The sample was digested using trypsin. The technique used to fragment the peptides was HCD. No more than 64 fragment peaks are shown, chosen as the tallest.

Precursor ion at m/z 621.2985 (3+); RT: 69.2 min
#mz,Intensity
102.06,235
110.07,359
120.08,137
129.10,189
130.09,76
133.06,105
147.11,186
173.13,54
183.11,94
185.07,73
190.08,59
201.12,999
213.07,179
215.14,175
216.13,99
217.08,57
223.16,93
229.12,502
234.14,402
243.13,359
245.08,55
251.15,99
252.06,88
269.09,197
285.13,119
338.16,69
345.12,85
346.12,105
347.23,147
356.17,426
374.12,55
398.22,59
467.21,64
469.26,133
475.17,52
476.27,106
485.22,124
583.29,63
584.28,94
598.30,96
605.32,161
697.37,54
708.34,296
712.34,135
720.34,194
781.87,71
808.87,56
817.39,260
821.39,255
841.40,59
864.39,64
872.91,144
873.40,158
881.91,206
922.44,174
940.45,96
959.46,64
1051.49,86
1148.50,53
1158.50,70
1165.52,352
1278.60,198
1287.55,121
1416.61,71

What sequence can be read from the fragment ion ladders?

The precursor at m/z 621.2985, charge 3+, has a neutral mass of 1860.874 Da.

The y ladder begins at 19.018 (water plus a proton) and is read from the C-terminus:
y1 147.11: +128.09 = K
y2 234.14: +87.03 = S
y3 347.23: +113.09 = L/I
y4 476.27: +129.04 = E
y5 605.32: +129.05 = E
y6 720.34: +115.02 = D
y7 821.39: +101.05 = T
y8 922.44: +101.05 = T
y9 1051.49: +129.05 = E
y10 1165.52: +114.03 = N
y11 1278.60: +113.08 = L/I
From: last y ion; to: whole peptide (MH+); difference: 583.28 = residues left unassigned

For the b series, read from the N-terminus and start from a proton (1.007):
b2 229.12: +228.11 = a gap consistent with D + L/I, or E + V, or M + P
b(n) 584.28: +355.16 = residues left unassigned
b(n) 697.37: +113.09 = L/I
b(n) 940.45: +243.08 = a gap consistent with D + Q, or E + N

Combined: <gap 228.11><gap 355.16>LNETTDEELSK. These steps give only the mass of each gap. Each L may be isoleucine.

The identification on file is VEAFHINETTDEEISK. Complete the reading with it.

228.11 Da is VE, whose residues add up to 228.111.
355.16 Da is AFH, whose residues add up to 355.164.
The peptide's calculated mass is 1860.874 Da.

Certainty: near certain
Peaks accounted for:
102.06,imm. E
110.07,imm. H
120.08,imm. F
129.10,y1-H2O
130.09,y1-NH3
147.11,y1
201.12,a2
215.14,EI-CO internal
216.13,y2-H2O
217.08,TD internal
223.16,HI-CO internal
229.12,b2
234.14,y2
243.13,EI internal
245.08,DE internal
251.15,HI internal
285.13,FH internal
347.23,y3
356.17,AFH internal
374.12,DEE internal
398.22,FHI internal
469.26,AFHI internal
475.17,TDEE internal
476.27,y4
485.22,EAFH internal
584.28,b5
605.32,y5
697.37,b6
708.34,y12^2
720.34,y6
781.87,y13^2
808.87,y14-NH3^2
817.39,y14^2
821.39,y7
872.91,y15-H2O^2
873.40,y15-NH3^2
881.91,y15^2
922.44,y8
940.45,b8
1051.49,y9
1148.50,y10-NH3
1165.52,y10
1278.60,y11